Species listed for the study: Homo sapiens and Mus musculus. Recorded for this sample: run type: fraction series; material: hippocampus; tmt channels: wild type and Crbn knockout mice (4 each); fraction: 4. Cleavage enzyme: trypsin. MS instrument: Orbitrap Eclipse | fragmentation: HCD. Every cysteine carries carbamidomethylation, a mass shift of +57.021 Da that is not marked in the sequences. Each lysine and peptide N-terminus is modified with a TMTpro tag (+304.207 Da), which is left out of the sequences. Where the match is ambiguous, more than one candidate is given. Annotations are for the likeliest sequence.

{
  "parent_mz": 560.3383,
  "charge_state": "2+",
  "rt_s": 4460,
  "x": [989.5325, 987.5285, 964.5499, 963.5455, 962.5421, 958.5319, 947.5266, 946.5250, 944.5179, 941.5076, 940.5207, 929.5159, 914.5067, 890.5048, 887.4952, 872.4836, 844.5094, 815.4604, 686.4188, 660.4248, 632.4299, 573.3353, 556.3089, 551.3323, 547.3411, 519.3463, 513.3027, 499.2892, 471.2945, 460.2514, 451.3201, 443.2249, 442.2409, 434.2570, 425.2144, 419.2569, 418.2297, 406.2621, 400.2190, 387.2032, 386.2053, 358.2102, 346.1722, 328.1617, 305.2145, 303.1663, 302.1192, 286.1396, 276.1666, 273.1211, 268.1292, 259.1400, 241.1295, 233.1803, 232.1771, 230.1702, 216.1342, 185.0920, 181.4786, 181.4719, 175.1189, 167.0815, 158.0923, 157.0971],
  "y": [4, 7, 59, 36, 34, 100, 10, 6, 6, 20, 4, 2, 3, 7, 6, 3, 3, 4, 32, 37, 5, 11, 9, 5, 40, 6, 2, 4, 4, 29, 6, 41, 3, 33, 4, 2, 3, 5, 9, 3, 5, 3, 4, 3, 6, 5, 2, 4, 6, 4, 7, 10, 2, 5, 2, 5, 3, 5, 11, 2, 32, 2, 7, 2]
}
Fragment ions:
- 175.1189: y1
- 276.1666: y2
- 460.2514: y4
- 573.3353: y5
- 686.4188: y6
- 434.2570: b1
- 547.3411: b2
- 660.4248: b3
- 844.5094: b5
- 158.0923: y1-NH3
- 259.1400: y2-NH3
- 346.1722: y3-NH3
- 442.2409: y4-H2O
- 443.2249: y4-NH3
- 556.3089: y5-NH3
- 406.2621: a1
- 519.3463: a2
- 632.4299: a3
- 551.3323: precursor-H2O²⁺
- 157.0971: PS-CO internal
- 167.0815: PS-H2O internal
- 185.0920: PS internal
- 268.1292: PST-H2O internal
- 286.1396: PST internal
- 305.2145: whole tag
Plausible peptides: {"EILPSTR": "probable, 95%"}
Modified residues: only the fixed ones
Elemental formula: C43[13C]7H87N11[15N]2O15
Monoisotopic mass: 1118.6620 Da
Intensity explained: 46%
Backbone bonds with an ion: 5 of 6
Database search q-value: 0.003
Observed mass: 1118.662 Da
Stretches of unproven order: P4-S5